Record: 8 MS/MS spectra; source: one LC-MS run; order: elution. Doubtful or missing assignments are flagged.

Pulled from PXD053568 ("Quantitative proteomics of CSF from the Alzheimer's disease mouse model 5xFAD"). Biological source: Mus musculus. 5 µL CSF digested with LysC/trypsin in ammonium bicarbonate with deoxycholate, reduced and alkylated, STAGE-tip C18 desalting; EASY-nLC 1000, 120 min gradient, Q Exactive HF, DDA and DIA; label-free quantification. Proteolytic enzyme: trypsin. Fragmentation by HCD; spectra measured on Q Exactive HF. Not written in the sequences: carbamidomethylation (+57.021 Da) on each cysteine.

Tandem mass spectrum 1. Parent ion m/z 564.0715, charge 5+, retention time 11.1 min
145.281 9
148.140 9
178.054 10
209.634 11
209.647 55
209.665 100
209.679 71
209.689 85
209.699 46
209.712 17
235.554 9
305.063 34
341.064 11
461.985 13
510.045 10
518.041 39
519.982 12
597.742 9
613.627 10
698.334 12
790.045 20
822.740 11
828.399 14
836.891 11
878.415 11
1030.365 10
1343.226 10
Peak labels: -
Top candidate: no reliable match

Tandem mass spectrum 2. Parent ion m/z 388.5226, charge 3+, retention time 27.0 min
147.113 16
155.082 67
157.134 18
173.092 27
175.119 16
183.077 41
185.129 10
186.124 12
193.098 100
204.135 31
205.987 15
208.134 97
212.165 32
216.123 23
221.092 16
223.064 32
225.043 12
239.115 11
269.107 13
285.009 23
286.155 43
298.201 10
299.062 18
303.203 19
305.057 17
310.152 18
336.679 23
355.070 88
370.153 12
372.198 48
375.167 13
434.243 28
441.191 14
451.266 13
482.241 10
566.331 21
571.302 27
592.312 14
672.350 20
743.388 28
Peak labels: 147.113 -> y1, 173.092 -> a2, 183.077 -> b2-H2O, 186.124 -> y2-H2O, 204.135 -> y2, 286.155 -> y5^2, 303.203 -> y3, 310.152 -> internal ATH, 336.679 -> y6^2, 370.153 -> internal THM, 372.198 -> y7^2, 434.243 -> y4, 441.191 -> internal ATHM, 482.241 -> y9^2, 571.302 -> y5, 672.350 -> y6, 743.388 -> y7
Top candidate: EAGYATHMVGK
How sure: 99%
Could also be: nothing close

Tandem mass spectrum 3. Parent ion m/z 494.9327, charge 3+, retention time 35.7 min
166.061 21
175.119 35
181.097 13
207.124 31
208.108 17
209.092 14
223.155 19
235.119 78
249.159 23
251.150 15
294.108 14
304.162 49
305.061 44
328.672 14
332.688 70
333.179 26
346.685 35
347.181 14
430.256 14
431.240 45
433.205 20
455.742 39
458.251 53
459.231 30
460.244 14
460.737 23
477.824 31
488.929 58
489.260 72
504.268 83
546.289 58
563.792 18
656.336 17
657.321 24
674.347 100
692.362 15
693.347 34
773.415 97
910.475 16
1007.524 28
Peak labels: 175.119 -> y1, 207.124 -> internal HP-CO, 208.108 -> b2-H2O, 209.092 -> b2-NH3, 223.155 -> internal LH-CO, 235.119 -> internal HP, 251.150 -> internal LH, 304.162 -> y2, 328.672 -> y5-H2O^2, 346.685 -> b6-H2O^2, 347.181 -> b6-NH3^2, 433.205 -> y3, 455.742 -> y7^2, 458.251 -> b4-H2O, 459.231 -> b4-NH3, 460.737 -> b8-NH3^2, 488.929 -> prec-H2O^3, 489.260 -> prec-NH3^3, 504.268 -> y8^2, 546.289 -> y4, 563.792 -> y9-H2O^2, 656.336 -> y5-H2O, 657.321 -> y5-NH3, 674.347 -> y5, 692.362 -> b6-H2O, 693.347 -> b6-NH3, 773.415 -> y6, 910.475 -> y7, 1007.524 -> y8
Top candidate: QPLHPHVQLEER
How sure: 99%
Could also be: nothing close

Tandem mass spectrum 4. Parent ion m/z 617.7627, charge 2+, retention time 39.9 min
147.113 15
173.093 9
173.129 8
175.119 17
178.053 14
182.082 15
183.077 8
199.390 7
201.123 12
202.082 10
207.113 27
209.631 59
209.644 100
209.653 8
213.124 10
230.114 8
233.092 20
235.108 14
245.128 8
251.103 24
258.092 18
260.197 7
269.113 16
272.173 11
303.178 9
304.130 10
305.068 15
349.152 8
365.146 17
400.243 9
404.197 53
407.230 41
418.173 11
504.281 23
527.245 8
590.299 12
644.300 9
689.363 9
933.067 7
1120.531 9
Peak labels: -
Top candidate: no reliable match

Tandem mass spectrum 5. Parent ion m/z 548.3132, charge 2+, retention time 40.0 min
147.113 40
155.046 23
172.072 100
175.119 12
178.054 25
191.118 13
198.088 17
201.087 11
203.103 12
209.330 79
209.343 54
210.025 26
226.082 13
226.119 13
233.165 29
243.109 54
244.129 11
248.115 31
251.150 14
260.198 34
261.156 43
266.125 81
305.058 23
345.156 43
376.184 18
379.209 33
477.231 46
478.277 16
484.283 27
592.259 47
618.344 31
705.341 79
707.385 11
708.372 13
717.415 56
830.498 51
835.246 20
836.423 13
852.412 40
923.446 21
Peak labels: 147.113 -> y1, 248.115 -> b3-H2O, 260.198 -> y2, 266.125 -> b3, 379.209 -> b4, 478.277 -> b5, 484.283 -> y9^2, 618.344 -> y6, 707.385 -> b8, 717.415 -> y7, 830.498 -> y8, 836.423 -> b9
Top candidate: GAHLVSAAELK
How sure: 99%
Could also be: nothing close

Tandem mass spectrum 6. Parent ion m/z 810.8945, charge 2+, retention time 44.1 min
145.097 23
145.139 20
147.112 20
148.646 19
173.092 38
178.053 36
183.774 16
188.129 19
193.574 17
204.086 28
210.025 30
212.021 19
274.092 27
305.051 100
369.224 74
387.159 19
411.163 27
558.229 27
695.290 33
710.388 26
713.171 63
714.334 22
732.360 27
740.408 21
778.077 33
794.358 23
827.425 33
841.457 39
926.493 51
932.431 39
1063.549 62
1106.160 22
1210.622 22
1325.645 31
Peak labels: 369.224 -> y3, 411.163 -> b4, 558.229 -> b5, 695.290 -> b6, 794.358 -> b7, 827.425 -> y7, 926.493 -> y8, 1063.549 -> y9, 1210.622 -> y10, 1325.645 -> y11
Top candidate: ASHDFHVTVEEPPR
How sure: 90%
Could also be: nothing close

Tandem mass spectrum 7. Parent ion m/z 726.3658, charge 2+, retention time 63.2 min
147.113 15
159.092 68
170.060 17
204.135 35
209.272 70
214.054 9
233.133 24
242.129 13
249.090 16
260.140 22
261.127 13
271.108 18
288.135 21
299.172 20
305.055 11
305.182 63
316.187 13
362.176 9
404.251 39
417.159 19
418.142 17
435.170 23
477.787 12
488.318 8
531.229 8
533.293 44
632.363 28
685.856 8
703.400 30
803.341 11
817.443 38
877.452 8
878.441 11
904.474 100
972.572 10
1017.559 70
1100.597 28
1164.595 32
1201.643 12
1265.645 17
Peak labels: 147.113 -> y1, 159.092 -> imm(W), 204.135 -> y2, 233.133 -> internal M[+15.9949]L-CO, 249.090 -> internal TM[+15.9949], 260.140 -> a2, 261.127 -> internal M[+15.9949]L, 288.135 -> b2, 305.182 -> y3, 362.176 -> internal TM[+15.9949]L, 404.251 -> y4, 417.159 -> b3-H2O, 435.170 -> b3, 533.293 -> y5, 632.363 -> y6, 703.400 -> y7, 803.341 -> b7-NH3, 817.443 -> y8, 904.474 -> y9, 1017.559 -> y10, 1100.597 -> y11-CH4SO, 1164.595 -> y11, 1201.643 -> y12-CH4SO, 1265.645 -> y12
Top candidate: WTM[+15.9949]LSNAVEVTGK
How sure: 99%
Could also be: nothing close

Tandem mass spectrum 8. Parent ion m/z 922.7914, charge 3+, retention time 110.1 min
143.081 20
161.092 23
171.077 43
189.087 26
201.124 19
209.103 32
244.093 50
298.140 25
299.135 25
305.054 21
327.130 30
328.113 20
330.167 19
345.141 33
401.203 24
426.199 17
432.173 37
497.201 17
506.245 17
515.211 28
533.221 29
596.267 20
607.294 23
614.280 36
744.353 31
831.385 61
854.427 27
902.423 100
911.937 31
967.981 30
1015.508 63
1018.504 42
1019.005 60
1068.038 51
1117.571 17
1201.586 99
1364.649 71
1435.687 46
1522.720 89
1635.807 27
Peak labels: 161.092 -> a2, 171.077 -> b2-H2O, 189.087 -> b2, 201.124 -> internal TV, 244.093 -> internal QD, 299.135 -> b3-H2O, 327.130 -> internal TQD-H2O, 330.167 -> internal TLD, 345.141 -> internal TQD, 401.203 -> internal TLDA, 432.173 -> b4, 506.245 -> y4, 515.211 -> b5-H2O, 533.221 -> b5, 607.294 -> y5, 614.280 -> b6-H2O, 744.353 -> y6, 831.385 -> y7, 902.423 -> y8, 967.981 -> y17^2, 1015.508 -> y9, 1018.504 -> y18^2, 1019.005 -> y18^2 isotope, 1068.038 -> y19^2, 1117.571 -> y20^2, 1201.586 -> y10, 1364.649 -> y11, 1435.687 -> y12, 1522.720 -> y13, 1635.807 -> y14
Top candidate: STQDTVVTLDALSAYWIASHTTEEK
How sure: 99%
Could also be: nothing close